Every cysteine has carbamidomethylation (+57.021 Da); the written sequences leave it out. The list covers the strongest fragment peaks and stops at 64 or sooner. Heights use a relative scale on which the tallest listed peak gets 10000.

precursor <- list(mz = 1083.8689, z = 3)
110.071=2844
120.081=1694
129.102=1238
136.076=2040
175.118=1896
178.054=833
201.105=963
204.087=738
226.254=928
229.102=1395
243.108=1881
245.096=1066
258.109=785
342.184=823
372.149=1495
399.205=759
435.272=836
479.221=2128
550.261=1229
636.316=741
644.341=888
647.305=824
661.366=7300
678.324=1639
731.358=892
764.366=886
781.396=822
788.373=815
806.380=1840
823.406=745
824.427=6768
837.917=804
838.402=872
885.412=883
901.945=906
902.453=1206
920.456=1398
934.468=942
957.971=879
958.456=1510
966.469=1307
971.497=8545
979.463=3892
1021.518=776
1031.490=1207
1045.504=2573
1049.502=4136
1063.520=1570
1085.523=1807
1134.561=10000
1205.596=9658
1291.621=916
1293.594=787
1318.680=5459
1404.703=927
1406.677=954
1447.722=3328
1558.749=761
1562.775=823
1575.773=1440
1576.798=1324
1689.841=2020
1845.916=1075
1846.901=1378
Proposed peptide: (+42.01)-EGIHAQQKEPMIGVNQELAYFYPELFR
Probability correct: 0.80
Other possibilities: n/a
Identified fragments: 110.071 -> imm. H, 120.081 -> imm. F, 136.076 -> imm. Y, 175.118 -> y1, 201.105 -> internal PM-CO, 229.102 -> internal PM, 243.108 -> internal NQ, 258.109 -> internal QE, 342.184 -> internal PMI, 372.149 -> internal NQE, 399.205 -> internal PMIG, 435.272 -> y3, 479.221 -> b4, 550.261 -> b5, 644.341 -> y5-NH3, 661.366 -> y5, 678.324 -> b6, 731.358 -> b13++, 788.373 -> b7-H2O, 806.380 -> b7, 824.427 -> y6, 837.917 -> b15++, 901.945 -> b16++, 902.453 -> b16++ isotope, 934.468 -> b8, 957.971 -> b17-NH3++, 966.469 -> b17++, 971.497 -> y7, 1045.504 -> y17++, 1063.520 -> b9, 1085.523 -> y18-NH3++, 1134.561 -> y8, 1205.596 -> y9, 1291.621 -> b11, 1318.680 -> y10, 1404.703 -> b12, 1447.722 -> y11, 1558.749 -> y12-NH3, 1575.773 -> y12, 1689.841 -> y13, 1845.916 -> y15

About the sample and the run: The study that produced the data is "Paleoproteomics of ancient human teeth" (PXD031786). Sampled organism(s): Homo sapiens. Recorded for this sample: material: ancient tooth. Protein digestion was performed with trypsin. Measurements were performed with Orbitrap Exploris 480 as the instrument.